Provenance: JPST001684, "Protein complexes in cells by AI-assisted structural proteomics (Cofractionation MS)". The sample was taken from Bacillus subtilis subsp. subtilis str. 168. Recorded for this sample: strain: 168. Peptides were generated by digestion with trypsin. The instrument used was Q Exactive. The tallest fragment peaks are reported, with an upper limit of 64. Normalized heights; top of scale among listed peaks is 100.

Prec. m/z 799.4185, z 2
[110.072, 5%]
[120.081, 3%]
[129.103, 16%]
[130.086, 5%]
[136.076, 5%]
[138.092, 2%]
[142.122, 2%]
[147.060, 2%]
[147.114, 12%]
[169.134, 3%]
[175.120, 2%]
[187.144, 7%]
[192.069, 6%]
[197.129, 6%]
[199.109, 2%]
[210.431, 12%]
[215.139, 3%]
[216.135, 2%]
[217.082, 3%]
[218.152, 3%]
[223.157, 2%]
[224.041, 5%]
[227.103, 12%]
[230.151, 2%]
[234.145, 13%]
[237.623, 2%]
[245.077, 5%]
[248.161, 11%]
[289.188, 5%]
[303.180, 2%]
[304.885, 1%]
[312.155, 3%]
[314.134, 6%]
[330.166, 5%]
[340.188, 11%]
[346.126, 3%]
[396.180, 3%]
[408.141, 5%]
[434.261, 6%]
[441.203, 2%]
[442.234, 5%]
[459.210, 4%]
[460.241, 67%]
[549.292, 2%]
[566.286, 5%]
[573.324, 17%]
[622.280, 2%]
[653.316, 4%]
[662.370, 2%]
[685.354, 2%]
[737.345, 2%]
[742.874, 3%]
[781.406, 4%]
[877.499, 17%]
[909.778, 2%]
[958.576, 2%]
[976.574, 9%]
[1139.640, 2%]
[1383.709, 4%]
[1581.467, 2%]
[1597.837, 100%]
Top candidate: LTDEYVSKIDSVTK, 99%
Modifications: none; Elemental formula: C70H116N16O26; Share of listed intensity explained: 52%; Cleavages seen: 11 of 13; Protein match: Ribosome-recycling factor (frr, P81101); Residues the ladder does not order: S7-K8, S11-V12
Ions assigned:
m/z 1597.837: prec
m/z 877.499: y8
m/z 129.103: y1-H2O
m/z 147.114: y1
m/z 248.161: y2
m/z 976.574: y9
m/z 187.144: a2
m/z 434.261: y4
m/z 197.129: b2-H2O
m/z 136.076: Y immonium
m/z 130.086: y1-NH3
m/z 330.166: b3
m/z 408.141: internal-DEY
m/z 1383.709: y12
m/z 459.210: b4
m/z 215.139: b2
m/z 742.874: y13 2+
m/z 346.126: internal-TDE
m/z 312.155: b3-H2O
m/z 662.370: y6
m/z 1139.640: y10
m/z 622.280: b5
m/z 549.292: y5
m/z 441.203: b4-H2O
m/z 958.576: y9-H2O
m/z 230.151: y2-H2O